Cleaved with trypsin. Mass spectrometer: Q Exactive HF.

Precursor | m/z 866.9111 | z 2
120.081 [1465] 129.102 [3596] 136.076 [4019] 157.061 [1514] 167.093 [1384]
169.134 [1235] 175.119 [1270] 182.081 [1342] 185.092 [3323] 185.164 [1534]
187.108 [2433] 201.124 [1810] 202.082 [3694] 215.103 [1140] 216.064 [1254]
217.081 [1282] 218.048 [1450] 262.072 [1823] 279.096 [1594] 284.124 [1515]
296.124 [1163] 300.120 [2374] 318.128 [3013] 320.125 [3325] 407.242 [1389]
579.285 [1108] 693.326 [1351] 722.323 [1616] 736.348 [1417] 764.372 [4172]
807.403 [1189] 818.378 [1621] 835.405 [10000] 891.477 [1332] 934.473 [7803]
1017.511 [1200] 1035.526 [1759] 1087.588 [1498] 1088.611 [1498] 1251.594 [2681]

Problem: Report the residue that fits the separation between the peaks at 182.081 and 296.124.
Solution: Gap of 114.043 observed, consistent with residue mass 114.043 for asparagine (N).

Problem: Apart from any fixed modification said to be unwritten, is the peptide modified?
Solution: No modification to report.

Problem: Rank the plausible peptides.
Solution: {"VIGHGDNAAVTTDVSNY": "near certain, 99%"}

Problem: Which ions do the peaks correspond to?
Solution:
  136.076 imm Y
  182.081 y1
  185.164 a2
  187.108 int(VS)
  201.124 int(VT)
  202.082 int(SN)
  215.103 int(DV)
  217.081 int(TD)
  279.096 y2-NH3
  296.124 y2
  300.120 int(TTD-H2O)
  318.128 int(TTD)
  407.242 b4
  579.285 b6
  693.326 b7
  764.372 b8
  818.378 b9-NH3
  835.405 b9
  934.473 b10
  1017.511 b11-H2O
  1035.526 b11
  1251.594 b13

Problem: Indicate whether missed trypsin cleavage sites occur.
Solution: None present.

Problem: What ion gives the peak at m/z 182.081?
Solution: You are looking at y1 at m/z 182.081, which corresponds to the last residue (Y), charge 1+.